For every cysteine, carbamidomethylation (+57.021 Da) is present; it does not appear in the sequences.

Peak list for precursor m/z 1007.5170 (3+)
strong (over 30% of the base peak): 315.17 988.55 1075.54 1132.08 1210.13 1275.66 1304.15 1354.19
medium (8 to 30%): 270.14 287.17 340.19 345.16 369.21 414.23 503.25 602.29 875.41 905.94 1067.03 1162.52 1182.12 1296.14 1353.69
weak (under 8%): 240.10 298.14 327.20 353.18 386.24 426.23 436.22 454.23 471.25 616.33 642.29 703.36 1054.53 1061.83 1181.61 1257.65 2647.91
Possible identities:
- SNLVGMGVIPLEYLSGDTADSLGLTGRER (strong)
Theoretical neutral mass: 3019.5284 Da
Precursor mass error: +0.2 ppm
Share of listed intensity explained: 85%
Bonds covered: 10 of 28
Protein: Cytoplasmic aconitate hydratase (ACO1, A0A671UBX0)
Residues: 826-854
Precursor neutral mass: 3019.529 Da
Order not fixed by the main ion series: S1-L3, P10-E12, Y13-D17, T18-D20, S21-R29
Peaks accounted for: a_3 at 287.17 | b_3-NH3 at 298.14 | b_3 at 315.17 | int NLV at 327.20 | int PLE at 340.19 | int VGMG at 345.16 | a_4 at 386.24 | b_4 at 414.23 | b_5-NH3 at 454.23 | b_5 at 471.25 | int PLEY at 503.25 | b_6 at 602.29 | int PLEYL at 616.33 | b_7-NH3 at 642.29 | int PLEYLS at 703.36 | y_17²⁺ at 905.94 | y_9 at 988.55 | y_20-NH3²⁺ at 1067.03 | y_20²⁺ at 1075.54 | y_21²⁺ at 1132.08 | y_22²⁺ at 1181.61 | y_23²⁺ at 1210.13 | y_12-H2O at 1257.65 | y_12 at 1275.66 | y_25²⁺ at 1304.15 | y_26²⁺ at 1353.69 | y_26²⁺+i at 1354.19

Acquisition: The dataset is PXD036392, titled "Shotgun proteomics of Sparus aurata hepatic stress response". This sample is of Sparus aurata origin. Experimental condition: material: liver; trial: overcrowding; time: 54 days. The protease used was trypsin. Acquisition instrument: Q Exactive.